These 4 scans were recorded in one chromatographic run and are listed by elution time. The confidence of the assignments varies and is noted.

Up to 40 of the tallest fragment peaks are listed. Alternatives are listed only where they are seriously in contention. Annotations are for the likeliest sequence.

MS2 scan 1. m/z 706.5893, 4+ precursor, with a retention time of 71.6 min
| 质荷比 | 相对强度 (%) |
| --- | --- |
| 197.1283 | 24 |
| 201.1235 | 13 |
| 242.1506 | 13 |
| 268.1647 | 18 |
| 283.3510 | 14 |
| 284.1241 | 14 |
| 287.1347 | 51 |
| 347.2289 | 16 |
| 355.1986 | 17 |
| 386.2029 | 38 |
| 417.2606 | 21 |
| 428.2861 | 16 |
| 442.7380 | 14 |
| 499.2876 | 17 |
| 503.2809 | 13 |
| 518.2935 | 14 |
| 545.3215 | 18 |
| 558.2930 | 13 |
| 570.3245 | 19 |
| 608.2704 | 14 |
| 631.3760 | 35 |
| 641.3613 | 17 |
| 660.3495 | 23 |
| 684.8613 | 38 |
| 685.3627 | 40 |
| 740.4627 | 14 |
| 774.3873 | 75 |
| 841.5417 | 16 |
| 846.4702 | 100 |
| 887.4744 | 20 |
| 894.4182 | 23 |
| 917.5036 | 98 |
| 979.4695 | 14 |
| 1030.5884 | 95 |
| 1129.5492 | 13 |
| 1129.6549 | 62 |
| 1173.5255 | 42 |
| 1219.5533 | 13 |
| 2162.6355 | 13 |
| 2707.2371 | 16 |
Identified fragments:
- y4, 503.2809
- y5, 631.3760
- y15++, 894.4182
- b3, 417.2606
- b4, 545.3215
- b5, 660.3495
- b6, 774.3873
- b7, 887.4744
Suggested sequence: RFIQDNIFGIC[+57.0215]PHM[+15.9949]TDDNKDQLK via the M+2 peak 0.50; RFIQDNIFGIC[+57.0215]PHM[+15.9949]TDDN[+0.9840]KDQLK via the M+1 peak 0.40
Measured neutral mass: 2822.328 Da (M+2 peak)

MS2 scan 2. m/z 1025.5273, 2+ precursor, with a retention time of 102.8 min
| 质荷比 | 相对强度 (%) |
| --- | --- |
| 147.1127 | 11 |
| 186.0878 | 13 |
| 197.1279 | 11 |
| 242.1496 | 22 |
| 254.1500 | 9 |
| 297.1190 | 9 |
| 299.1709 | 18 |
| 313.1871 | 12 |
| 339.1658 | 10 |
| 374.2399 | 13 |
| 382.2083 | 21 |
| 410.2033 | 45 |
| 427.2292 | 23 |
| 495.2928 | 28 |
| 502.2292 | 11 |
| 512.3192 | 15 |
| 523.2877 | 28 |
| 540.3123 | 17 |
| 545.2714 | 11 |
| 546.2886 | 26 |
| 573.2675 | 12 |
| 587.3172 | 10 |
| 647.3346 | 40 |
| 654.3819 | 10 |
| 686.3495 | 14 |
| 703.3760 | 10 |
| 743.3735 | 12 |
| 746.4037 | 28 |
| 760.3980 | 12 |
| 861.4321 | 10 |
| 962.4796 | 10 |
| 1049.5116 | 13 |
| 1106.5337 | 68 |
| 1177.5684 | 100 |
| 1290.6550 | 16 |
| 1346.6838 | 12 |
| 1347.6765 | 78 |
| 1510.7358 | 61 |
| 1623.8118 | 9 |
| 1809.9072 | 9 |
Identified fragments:
- y1, 147.1127
- y3, 374.2399
- y5, 546.2886
- y6, 647.3346
- y7, 746.4037
- y8, 861.4321
- y9, 962.4796
- y10, 1049.5116
- y11, 1106.5337
- y12, 1177.5684
- y13, 1290.6550
- y14, 1347.6765
- y15, 1510.7358
- y16, 1623.8118
- b3, 242.1496
- b4, 313.1871
- b5, 427.2292
- b6, 540.3123
- b7, 703.3760
- b8, 760.3980
- b5-NH3, 410.2033
- b6-NH3, 523.2877
- b7-NH3, 686.3495
- b8-NH3, 743.3735
- a6, 512.3192
- int(AN), 186.0878
- int(IAN), 299.1709
Suggested sequence: AGIANLYGIAGSTN[+0.9840]VTGDQVK 0.99
Modified residues: deamidation on N14
Molecular formula: C88H144N24O32
Protein's organism: Dicentrarchus labrax
Measured neutral mass: 2049.040 Da

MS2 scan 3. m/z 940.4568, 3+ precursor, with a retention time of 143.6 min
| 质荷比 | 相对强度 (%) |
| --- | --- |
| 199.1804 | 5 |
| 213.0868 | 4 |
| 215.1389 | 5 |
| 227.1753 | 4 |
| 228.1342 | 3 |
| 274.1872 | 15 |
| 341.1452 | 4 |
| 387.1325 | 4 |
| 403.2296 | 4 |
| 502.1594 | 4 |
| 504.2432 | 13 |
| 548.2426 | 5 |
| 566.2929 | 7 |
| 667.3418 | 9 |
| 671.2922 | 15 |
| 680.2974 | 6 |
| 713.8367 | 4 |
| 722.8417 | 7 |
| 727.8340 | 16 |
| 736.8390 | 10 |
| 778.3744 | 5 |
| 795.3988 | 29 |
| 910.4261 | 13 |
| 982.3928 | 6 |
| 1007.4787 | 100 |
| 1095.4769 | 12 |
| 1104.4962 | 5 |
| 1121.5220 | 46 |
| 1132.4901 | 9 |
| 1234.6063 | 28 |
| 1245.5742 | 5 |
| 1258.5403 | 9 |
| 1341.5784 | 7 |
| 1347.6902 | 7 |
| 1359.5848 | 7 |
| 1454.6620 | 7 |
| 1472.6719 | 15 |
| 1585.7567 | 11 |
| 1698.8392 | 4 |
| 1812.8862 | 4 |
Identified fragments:
- y2, 274.1872
- y3, 403.2296
- y4, 566.2929
- y5, 667.3418
- y6, 795.3988
- y7, 910.4261
- y8, 1007.4787
- y8++, 504.2432
- y9, 1121.5220
- y10, 1234.6063
- y11, 1347.6902
- b3, 387.1325
- b4, 502.1594
- b8, 982.3928
- b9, 1095.4769
- b9++, 548.2426
- b10, 1258.5403
- b11, 1359.5848
- b11++, 680.2974
- b12, 1472.6719
- b12++, 736.8390
- b13, 1585.7567
- b14, 1698.8392
- b15, 1812.8862
- y6-NH3, 778.3744
- y9-NH3, 1104.4962
- b11-H2O, 1341.5784
- b11-H2O++, 671.2922
- b12-H2O, 1454.6620
- b12-H2O++, 727.8340
- int(LI-CO), 199.1804
- int(PD), 213.0868
- int(LT), 215.1389
- int(LI), 227.1753
- int(LN), 228.1342
- int(PDQ), 341.1452
Suggested sequence: C[+39.9949]KDDELTHLYTLILNPDQTYEVR 0.70; something else 0.30
Measured neutral mass: 2818.349 Da

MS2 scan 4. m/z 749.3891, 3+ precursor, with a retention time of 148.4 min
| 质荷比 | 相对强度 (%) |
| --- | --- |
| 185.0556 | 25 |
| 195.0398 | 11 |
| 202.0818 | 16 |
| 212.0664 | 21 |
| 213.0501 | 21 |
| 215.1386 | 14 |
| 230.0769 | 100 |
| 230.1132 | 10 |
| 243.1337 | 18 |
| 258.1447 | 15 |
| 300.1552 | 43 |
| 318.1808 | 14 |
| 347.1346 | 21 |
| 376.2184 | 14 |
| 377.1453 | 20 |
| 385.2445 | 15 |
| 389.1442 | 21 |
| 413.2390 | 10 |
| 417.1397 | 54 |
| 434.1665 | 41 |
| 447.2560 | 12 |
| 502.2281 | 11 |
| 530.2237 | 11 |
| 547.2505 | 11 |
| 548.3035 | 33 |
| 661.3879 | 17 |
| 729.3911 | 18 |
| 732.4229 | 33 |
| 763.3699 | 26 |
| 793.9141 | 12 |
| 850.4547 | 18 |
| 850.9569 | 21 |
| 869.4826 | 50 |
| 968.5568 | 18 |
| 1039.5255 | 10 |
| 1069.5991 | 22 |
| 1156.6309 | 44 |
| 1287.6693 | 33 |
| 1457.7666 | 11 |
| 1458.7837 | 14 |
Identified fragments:
- y3, 376.2184
- y4, 447.2560
- y5, 548.3035
- y6, 661.3879
- y7, 732.4229
- y8, 869.4826
- y9, 968.5568
- y10, 1069.5991
- y11, 1156.6309
- y12, 1287.6693
- y14, 1457.7666
- y14++, 729.3911
- y15++, 793.9141
- y16++, 850.4547
- b2, 230.0769
- b3, 377.1453
- b4, 434.1665
- b5, 547.2505
- y2-NH3, 258.1447
- b2-H2O, 212.0664
- b2-NH3, 213.0501
- b4-NH3, 417.1397
- b5-NH3, 530.2237
- a2, 202.0818
- int(IT), 215.1386
- int(TQ), 230.1132
- int(IE), 243.1337
- int(IEG), 300.1552
- int(FGI), 318.1808
- int(GIIE), 413.2390
- y16++ isotope, 850.9569
Suggested sequence: DNFGIIEGLMSTVHAITATQK 0.99
Modified residues: none
Molecular formula: C98H160N26O32S
Measured neutral mass: 2245.145 Da
Termini: one end was not made by the enzyme

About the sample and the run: The biological material was derived from Dicentrarchus labrax. The sample: material: liver; time: 85 days of feeding. Protein digestion was performed with trypsin. The peptides were measured on Q Exactive.